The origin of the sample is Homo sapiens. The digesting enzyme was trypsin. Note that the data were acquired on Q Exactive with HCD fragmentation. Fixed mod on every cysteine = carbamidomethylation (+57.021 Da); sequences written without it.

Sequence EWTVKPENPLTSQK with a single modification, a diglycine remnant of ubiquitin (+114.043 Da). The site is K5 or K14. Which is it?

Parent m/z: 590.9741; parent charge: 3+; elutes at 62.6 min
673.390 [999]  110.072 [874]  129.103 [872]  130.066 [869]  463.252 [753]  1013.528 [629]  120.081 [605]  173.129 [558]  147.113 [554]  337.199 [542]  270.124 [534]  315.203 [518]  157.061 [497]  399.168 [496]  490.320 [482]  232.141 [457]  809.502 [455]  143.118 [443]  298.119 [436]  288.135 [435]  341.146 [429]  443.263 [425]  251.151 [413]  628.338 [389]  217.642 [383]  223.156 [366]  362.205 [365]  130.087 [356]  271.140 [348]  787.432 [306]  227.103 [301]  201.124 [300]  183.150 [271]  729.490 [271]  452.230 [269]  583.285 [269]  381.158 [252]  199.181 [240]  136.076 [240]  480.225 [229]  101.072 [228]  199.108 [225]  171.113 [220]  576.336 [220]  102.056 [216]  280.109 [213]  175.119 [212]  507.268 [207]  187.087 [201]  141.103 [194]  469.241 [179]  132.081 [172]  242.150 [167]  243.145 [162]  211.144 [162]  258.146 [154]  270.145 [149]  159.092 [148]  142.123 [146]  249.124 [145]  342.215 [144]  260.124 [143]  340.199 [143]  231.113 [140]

Agreement with y4+ at 463.252, y6+ at 673.390 and y9+ at 1013.528 is found for K5 but not for K14. The site is K5, and the peptide is written EWTVK(+114.04)PENPLTSQK.

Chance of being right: 99%
Annotation: Imm-Q = 101.072; a1+ = 102.056; y1-H2O+ = 129.103; y1-NH3+ = 130.087; y1+ = 147.113; Imm-W = 159.092; y2-NH3+ = 258.146; a2+ = 288.135; b2-H2O+ = 298.119; y6++ = 337.199; internal-PEN = 341.146; y3+ = 362.205; b3-H2O+ = 399.168; internal-TVK(+114.04) = 443.263; y4+ = 463.252; internal-K(+114.04)PE = 469.241; y9++ = 507.268; y5+ = 576.336; internal-K(+114.04)PEN = 583.285; y10++ = 628.338; y6+ = 673.390; y7+ = 787.432; y9+ = 1013.528